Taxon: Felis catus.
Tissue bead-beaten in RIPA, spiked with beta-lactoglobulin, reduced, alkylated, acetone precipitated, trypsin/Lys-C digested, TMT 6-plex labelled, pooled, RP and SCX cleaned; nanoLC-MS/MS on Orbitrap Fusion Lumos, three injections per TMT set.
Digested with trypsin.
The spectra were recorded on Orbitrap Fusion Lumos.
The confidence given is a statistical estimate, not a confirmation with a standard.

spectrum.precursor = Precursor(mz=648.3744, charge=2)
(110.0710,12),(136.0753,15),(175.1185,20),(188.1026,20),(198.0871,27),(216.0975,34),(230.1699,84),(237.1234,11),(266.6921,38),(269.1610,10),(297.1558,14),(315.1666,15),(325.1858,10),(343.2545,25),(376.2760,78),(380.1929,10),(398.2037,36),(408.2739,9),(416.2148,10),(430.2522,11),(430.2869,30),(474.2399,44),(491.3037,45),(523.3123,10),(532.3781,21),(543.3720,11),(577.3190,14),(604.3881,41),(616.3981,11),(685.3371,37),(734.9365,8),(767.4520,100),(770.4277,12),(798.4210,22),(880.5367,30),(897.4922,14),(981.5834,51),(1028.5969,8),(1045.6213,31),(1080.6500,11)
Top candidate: NTVTIYLDK[TMT6plex], probability 99%
Precursor mass error: +0.5 ppm
Explained intensity: 59%
Backbone bonds with an ion: 7 of 8
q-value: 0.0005
From protein: Complement C3 (C3, A0ABI8ASK7)
Precursor neutral mass: 1294.734 Da
Order not fixed by the main ion series: N1-T2
Ion assignments: immonium Y = 136.08; a2 = 188.10; b2-H2O = 198.09; b2 = 216.10; cleaved tag = 230.17; b3-H2O = 297.16; b3 = 315.17; y1 = 376.28; b4-H2O = 398.20; b4 = 416.21; y2 = 491.30; y3 = 604.39; y4 = 767.45; y5 = 880.54; y6 = 981.58; y7 = 1080.65